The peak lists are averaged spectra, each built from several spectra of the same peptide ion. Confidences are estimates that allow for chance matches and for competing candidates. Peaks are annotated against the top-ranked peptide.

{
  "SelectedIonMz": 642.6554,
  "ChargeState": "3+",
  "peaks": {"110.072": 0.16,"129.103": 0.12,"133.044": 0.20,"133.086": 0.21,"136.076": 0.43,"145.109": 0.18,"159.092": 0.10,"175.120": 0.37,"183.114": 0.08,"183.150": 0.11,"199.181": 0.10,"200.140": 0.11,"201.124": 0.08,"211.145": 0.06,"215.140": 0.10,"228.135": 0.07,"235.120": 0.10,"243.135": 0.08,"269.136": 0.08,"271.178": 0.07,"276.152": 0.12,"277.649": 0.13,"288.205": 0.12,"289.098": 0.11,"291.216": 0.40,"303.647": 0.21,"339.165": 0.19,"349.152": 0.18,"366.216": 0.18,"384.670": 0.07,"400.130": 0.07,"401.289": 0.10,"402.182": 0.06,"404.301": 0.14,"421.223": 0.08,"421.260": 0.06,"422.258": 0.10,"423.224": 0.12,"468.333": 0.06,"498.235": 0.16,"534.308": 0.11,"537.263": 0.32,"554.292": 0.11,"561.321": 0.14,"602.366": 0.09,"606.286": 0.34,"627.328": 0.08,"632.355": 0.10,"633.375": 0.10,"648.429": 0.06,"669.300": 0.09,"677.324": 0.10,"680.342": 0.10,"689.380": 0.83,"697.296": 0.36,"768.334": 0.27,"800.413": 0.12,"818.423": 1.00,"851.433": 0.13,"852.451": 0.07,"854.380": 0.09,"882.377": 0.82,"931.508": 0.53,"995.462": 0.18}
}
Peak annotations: 175.120 is y1, 288.205 is y2, 401.289 is y3, 561.321 is y4, 632.355 is y5, 689.380 is y6, 818.423 is y7, 931.508 is y8, 276.152 is b1, 423.224 is b2, 537.263 is b3, 697.296 is b4, 768.334 is b5, 882.377 is b6, 995.462 is b7, 271.178 is y2-NH3, 800.413 is y7-H2O, 669.300 is a4, 854.380 is a6, 200.140 is internal NI-CO, 215.140 is internal IE-CO, 228.135 is internal NI, 243.135 is internal IE, 289.098 is internal GAC[Carbamidomethyl], 402.182 is internal GAC[Carbamidomethyl]L, 133.044 is immonium C(cam), 145.109 is intact tag
Peptide: [iTRAQ4plex]-MFNC[Carbamidomethyl]ANIIEGAC[Carbamidomethyl]LIR
Probability correct: 99%
Modified residues: an iTRAQ 4-plex tag on the N-terminus, carbamidomethylation on C4 and carbamidomethylation on C12 | Formula: C79[13C]3H136N23[15N]O23S3 | Matched intensity: 57% | Stretches of unproven order: none

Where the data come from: The analysed material came from Plasmodium falciparum. Fragmented using HCD.